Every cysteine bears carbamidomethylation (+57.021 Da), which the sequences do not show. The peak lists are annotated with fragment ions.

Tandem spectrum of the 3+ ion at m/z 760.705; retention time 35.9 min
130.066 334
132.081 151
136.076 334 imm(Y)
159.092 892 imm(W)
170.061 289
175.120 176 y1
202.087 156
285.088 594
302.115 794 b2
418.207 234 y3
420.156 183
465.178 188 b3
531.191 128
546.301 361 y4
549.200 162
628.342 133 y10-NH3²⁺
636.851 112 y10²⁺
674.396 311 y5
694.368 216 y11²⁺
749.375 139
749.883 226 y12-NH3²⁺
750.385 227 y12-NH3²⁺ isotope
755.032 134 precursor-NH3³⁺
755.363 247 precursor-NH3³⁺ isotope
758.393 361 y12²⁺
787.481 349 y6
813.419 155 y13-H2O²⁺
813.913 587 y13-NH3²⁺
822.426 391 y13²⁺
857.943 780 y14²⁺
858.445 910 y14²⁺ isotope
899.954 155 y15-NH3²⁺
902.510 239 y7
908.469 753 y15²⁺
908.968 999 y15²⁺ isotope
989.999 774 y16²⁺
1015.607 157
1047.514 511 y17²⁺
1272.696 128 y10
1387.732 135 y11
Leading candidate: WDYTAQQDQELDIKKNER
Chance of being right: 0.99
Formula: C98H150N28O35; Explained intensity: 84%; Backbone bonds with an ion: 14 of 17; Protein: Cytoplasmic protein NCK2 (NCK2, O43639); Position in protein: 11-28; Taxon: Homo sapiens; Stretches of unproven order: Q9-L11, N16-E17

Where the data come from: Derived from Homo sapiens. The digest was prepared with trypsin. The method of fragmentation was HCD.